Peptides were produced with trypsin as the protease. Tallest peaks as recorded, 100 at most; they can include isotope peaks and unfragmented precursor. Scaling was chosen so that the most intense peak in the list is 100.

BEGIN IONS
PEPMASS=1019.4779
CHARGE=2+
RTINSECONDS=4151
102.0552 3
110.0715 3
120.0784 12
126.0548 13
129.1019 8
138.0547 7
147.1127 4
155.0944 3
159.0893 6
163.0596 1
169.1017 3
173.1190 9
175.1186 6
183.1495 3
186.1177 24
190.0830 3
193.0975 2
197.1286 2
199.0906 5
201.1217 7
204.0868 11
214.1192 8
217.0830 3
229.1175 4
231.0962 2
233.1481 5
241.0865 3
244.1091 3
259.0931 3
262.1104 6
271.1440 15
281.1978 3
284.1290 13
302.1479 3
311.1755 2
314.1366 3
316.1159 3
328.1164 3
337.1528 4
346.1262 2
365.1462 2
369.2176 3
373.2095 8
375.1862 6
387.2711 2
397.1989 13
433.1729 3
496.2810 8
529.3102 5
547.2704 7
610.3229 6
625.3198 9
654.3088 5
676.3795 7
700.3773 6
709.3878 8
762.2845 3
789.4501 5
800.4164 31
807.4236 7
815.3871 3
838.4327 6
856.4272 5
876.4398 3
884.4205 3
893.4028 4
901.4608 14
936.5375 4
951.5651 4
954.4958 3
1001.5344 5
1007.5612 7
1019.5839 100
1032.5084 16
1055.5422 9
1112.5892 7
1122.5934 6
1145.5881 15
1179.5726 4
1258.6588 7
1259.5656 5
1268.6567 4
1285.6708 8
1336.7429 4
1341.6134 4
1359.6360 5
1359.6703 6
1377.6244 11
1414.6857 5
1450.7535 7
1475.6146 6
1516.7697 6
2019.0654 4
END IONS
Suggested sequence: EEGYDWLIMTPGVGLDDK (confident, 99%)
PTMs: none
Chemical formula: C91H136N20O31S
Error: +0.6 ppm
Explained intensity: 20%
Bond coverage: 9 of 17
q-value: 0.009
Order taken from the database: Y4-W6, P11-V13, G14-D17
Peak assignments: 102.0552 (a(1)), 129.1019 (y(1)-H2O), 147.1127 (y(1)), 159.0893 (imm W), 214.1192 (internal-GVG), 231.0962 (a(2)), 241.0865 (b(2)-H2O), 259.0931 (b(2)), 316.1159 (b(3)), 547.2704 (y(5)), 762.2845 (b(6)-H2O), 800.4164 (y(8)), 884.4205 (y(9)-NH3), 901.4608 (y(9)), 1032.5084 (y(10)), 1145.5881 (y(11)), 1258.6588 (y(12))